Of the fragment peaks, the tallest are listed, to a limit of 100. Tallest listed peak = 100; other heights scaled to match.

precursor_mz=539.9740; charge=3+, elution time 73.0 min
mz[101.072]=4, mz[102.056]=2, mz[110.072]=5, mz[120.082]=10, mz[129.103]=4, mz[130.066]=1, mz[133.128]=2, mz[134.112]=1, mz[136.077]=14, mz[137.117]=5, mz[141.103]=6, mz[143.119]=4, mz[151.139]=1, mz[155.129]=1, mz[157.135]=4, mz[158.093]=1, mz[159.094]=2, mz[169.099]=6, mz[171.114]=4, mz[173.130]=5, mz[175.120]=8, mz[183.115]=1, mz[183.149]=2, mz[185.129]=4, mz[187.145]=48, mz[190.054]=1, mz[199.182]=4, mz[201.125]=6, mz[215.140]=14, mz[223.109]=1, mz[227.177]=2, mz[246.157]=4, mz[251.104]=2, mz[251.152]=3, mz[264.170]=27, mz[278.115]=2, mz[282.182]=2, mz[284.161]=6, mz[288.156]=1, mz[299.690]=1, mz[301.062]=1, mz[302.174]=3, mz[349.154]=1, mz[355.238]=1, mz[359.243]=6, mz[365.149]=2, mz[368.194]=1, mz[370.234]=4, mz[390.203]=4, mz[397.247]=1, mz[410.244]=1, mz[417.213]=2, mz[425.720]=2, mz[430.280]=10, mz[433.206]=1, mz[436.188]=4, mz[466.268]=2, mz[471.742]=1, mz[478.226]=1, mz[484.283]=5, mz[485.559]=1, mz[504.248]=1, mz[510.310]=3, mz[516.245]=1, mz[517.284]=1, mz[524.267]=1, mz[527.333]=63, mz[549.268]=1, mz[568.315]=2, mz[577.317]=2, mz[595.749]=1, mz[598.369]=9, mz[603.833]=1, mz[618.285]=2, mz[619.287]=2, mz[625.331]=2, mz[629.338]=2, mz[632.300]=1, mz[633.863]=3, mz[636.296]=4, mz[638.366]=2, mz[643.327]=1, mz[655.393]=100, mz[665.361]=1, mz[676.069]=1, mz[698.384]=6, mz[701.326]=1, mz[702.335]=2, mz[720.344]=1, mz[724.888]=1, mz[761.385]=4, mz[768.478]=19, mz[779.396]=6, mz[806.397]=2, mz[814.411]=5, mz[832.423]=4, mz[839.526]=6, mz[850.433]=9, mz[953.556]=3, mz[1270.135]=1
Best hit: TLSLSYNALGAPALAR
ID confidence: high, 99%
Mods: none; Formula: C72H120N20O22; Precursor mass error: +7.1 ppm; Bonds covered: 12 of 15; Neutral mass: 1616.900 Da; Order not shown by the fragments: T1-L2, L4-Y6
What each peak is:
m/z 136.077: Y immonium
m/z 141.103: AP-CO internal
m/z 143.119: LG-CO internal
m/z 157.135: AL-CO internal
m/z 158.093: y1-NH3
m/z 169.099: AP internal
m/z 171.114: LG internal
m/z 173.130: LS-CO internal
m/z 175.120: y1
m/z 183.115: LS-H2O internal
m/z 185.129: AL internal
m/z 187.145: a2
m/z 201.125: LS internal
m/z 215.140: b2
m/z 223.109: SY-CO internal
m/z 246.157: y2
m/z 251.104: SY internal
m/z 264.170: y5++
m/z 278.115: YN internal
m/z 282.182: PAL internal
m/z 284.161: b3-H2O
m/z 288.156: SLS internal
m/z 299.690: y6++
m/z 302.174: b3
m/z 349.154: YNA internal
m/z 359.243: y3
m/z 365.149: SYN internal
m/z 397.247: b4-H2O
m/z 430.280: y4
m/z 436.188: SYNA internal
m/z 484.283: b5-H2O
m/z 510.310: y5-NH3
m/z 527.333: y5
m/z 598.369: y6
m/z 638.366: y7-NH3
m/z 655.393: y7
m/z 665.361: b6
m/z 761.385: b7-H2O
m/z 768.478: y8
m/z 779.396: b7
m/z 832.423: b8-H2O
m/z 839.526: y9
m/z 850.433: b8
m/z 953.556: y10

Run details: The material is from Homo sapiens. Sample details: extract: whole proteome; method: triplex SILAC (light/medium/heavy), basic reversed-phase fractionation, Q Exactive; silac mix: light DMSO, medium lenalidomide 1 uM, heavy lenalidomide 10 uM; fraction: 19. The peptides come from proteins digested with trypsin. Fragmentation: HCD.